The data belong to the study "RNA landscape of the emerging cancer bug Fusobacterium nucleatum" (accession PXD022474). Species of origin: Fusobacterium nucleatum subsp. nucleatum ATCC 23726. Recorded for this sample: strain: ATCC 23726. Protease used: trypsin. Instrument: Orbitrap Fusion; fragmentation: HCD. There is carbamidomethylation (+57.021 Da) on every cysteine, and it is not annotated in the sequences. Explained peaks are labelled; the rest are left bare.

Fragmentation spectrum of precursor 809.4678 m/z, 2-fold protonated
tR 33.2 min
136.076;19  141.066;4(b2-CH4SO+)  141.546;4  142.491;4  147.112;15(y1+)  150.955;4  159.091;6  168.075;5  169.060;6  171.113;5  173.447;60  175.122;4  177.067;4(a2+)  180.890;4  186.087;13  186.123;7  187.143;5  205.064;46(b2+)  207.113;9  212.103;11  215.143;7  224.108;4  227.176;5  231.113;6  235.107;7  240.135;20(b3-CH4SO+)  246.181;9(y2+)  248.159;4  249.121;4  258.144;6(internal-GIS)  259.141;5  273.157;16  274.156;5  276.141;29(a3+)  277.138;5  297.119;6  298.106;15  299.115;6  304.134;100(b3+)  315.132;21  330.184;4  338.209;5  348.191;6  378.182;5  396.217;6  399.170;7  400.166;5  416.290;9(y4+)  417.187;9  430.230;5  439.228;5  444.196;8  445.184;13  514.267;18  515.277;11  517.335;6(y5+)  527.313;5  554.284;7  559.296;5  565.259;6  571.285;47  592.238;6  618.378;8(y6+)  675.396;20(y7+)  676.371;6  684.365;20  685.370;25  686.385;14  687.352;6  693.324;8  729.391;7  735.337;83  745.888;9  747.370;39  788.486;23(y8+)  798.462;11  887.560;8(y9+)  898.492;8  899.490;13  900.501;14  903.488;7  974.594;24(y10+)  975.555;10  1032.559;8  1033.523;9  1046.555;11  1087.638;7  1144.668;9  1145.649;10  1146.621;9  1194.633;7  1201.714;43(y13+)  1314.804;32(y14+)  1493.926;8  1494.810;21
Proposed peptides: {"M(ox)GVIGGISVLGTTGIVK": "99%"}
Formula: C71H128N18O22S
Theoretical neutral mass: 1616.9171 Da
Precursor error: +2.4 ppm
Intensity explained: 32%
Cleavages seen: 12 of 16
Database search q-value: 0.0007
Source protein: Cobalt-precorrin-5B C(1)-methyltransferase (cbiD, Q8REW8)
Location: 171-187
Neutral mass: 1616.921 Da